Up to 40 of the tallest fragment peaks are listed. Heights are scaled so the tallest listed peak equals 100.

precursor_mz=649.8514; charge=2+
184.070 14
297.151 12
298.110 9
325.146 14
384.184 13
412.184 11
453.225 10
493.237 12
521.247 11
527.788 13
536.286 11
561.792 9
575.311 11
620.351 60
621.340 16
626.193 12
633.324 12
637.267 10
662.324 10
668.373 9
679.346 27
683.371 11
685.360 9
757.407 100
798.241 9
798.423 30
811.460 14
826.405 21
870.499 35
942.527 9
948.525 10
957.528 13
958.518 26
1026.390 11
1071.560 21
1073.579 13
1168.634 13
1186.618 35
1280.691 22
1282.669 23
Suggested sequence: LNNSLHFAQVR 0.99
PTMs: none
Molecular formula: C57H91N19O16
Precursor mass error: -0.7 ppm
Matched intensity: 48%
Backbone bonds with an ion: 6 of 10
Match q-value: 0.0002
Neutral mass: 1297.688 Da
Residues whose order the peaks leave open: L1-N2, A8-R11
Fragment ions:
y6: 757.407
y5: 620.351
y7: 870.499
a7: 798.423
b6: 679.346
y9: 1071.560
b7: 826.405
b3-NH3: 325.146
y8: 957.528
b4-NH3: 412.184
y9^2: 536.286
b6-NH3: 662.324

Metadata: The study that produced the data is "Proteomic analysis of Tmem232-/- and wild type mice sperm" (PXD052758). Species of origin: Mus musculus. Conditions of this sample: material: sperm from caudal epididymis; time: 8 weeks old; multiplexed genotypes: Tmem232 knockout and wild type. Proteins were proteolysed with trypsin. Instrument = timsTOF Pro. Fragments with a clear isotope pattern were recalculated as singly charged ions.